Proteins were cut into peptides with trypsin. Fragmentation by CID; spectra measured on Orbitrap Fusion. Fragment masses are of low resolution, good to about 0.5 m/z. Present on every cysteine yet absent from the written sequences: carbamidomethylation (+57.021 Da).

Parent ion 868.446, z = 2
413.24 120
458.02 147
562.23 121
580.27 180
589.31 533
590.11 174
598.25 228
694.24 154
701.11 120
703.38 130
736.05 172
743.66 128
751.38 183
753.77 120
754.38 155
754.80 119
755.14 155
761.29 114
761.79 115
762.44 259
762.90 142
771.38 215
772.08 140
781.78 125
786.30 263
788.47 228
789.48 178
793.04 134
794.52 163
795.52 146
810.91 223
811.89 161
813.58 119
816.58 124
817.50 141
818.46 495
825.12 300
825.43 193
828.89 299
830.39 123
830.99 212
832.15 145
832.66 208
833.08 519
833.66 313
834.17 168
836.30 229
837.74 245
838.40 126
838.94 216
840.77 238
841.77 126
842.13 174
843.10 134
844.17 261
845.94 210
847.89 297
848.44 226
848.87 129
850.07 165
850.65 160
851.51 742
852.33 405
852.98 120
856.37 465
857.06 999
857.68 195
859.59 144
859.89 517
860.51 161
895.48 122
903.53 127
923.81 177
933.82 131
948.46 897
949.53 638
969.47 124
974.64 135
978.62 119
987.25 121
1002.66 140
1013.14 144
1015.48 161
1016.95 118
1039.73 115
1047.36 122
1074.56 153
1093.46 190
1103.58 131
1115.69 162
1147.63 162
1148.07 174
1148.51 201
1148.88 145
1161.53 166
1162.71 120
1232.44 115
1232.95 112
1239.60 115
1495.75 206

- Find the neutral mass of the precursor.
  1734.877 Da, which is the difference m/z − 1.00728 multiplied by 2.

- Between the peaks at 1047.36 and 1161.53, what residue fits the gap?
  The gap equals 114.17 and corresponds to asparagine (N), which has a residue mass of 114.04.

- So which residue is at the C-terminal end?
  Residue: arginine (R).

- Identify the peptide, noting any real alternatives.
  1. KIYVANVPFDMPADR - 98%

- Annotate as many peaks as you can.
  y5 589.31
y7 851.51
y8 948.46
y9 1047.36
y10 1161.53
y11 1232.44
b7 788.47
b10 1147.63
b7-NH3 771.38
parent-H2O^2 859.89
y7 iso1 852.33
y8 iso1 949.53
y10 iso1 1162.71